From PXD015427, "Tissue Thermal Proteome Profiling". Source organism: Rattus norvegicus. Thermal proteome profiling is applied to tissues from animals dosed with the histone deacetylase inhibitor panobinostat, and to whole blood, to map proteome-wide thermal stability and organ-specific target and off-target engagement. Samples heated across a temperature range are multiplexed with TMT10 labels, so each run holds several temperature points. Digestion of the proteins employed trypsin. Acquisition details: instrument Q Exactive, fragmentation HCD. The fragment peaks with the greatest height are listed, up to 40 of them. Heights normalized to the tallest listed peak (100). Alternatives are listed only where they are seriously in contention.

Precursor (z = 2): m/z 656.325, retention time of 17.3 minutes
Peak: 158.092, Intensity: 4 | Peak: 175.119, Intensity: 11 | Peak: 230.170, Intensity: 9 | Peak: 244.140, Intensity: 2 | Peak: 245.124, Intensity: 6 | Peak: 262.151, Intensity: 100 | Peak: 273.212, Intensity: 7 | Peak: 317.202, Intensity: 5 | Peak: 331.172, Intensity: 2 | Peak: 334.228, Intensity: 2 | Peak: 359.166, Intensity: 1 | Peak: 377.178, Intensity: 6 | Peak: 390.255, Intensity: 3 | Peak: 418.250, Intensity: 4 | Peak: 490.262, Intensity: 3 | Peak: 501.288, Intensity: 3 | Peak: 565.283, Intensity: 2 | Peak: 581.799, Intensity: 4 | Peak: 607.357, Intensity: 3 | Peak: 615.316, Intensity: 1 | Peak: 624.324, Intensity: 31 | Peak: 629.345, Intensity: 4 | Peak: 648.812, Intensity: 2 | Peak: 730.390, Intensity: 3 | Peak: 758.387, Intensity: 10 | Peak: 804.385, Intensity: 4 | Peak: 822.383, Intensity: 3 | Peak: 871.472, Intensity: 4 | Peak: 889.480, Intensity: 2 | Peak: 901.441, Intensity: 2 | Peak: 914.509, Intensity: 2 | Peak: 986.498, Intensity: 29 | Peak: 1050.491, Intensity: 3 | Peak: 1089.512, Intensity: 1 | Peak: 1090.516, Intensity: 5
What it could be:
  (tmt)-STM(ox)QELN(deam)SR (prob. 0.99)
Mods: a TMT 6/10/11-plex tag on the N-terminus, oxidation on M3 and deamidation on N7; Formula: C49[13C]4H91N14[15N]O21S; Calculated mass: 1310.6339 Da; Backbone bonds with an ion: 7 of 8; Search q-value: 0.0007; From protein: Keratin, type I cytoskeletal 9 (KRT9, P35527); Residues: 155-163; Neutral mass: 1310.635 Da; Residues whose order the peaks leave open: Q4-E5
Explained peaks: y1-NH3 = 158.092, y1 = 175.119, intact tag = 230.170, y2-H2O = 244.140, y2-NH3 = 245.124, y2 = 262.151, b1 = 317.202, y3-H2O = 359.166, y3 = 377.178, a2 = 390.255, b2 = 418.250, y4 = 490.262, b3-CH4SO = 501.288, b3 = 565.283, precursor-CH4SO(2+) = 624.324, b4-CH4SO = 629.345, b5-CH4SO = 758.387, b5 = 822.383, b6-CH4SO = 871.472, b7-CH4SO = 986.498, b7 = 1050.491